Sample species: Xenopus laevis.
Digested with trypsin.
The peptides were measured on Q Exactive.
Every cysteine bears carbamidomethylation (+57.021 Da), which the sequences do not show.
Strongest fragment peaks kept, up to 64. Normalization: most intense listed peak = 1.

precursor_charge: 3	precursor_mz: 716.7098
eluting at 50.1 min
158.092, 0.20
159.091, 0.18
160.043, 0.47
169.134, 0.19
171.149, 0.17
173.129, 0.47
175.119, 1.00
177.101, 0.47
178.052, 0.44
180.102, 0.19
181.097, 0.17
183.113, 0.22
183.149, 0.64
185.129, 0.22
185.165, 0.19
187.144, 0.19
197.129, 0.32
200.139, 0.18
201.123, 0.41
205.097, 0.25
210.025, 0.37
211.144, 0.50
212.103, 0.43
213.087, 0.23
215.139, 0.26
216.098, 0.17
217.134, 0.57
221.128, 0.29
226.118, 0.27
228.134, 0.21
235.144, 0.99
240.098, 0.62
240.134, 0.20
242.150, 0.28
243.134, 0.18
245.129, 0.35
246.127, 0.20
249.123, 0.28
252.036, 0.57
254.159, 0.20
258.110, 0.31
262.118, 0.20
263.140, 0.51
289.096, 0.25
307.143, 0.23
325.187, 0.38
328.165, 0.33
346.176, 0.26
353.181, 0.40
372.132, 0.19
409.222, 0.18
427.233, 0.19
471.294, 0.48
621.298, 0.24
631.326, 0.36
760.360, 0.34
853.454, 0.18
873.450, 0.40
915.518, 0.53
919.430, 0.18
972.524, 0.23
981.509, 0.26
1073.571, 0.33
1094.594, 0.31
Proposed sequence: VYVYNNTSIIQDEILAHR - 0.90
Molecular formula: C96H150N26O30; Calculated mass: 2147.1011 Da; Matched intensity: 20%; Bond coverage: 5 of 17; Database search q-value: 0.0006; Protein match: DNA-directed RNA polymerases I and III subunit RPAC1 (polr1c.L, Q6IP84)
Assigned peaks:
y1 175.119
y7 853.454
y7(2+) 427.233
y8 981.509
y9 1094.594
b2 263.140
y1-NH3 158.092
b2-H2O 245.129
b5-H2O 621.298
a2 235.144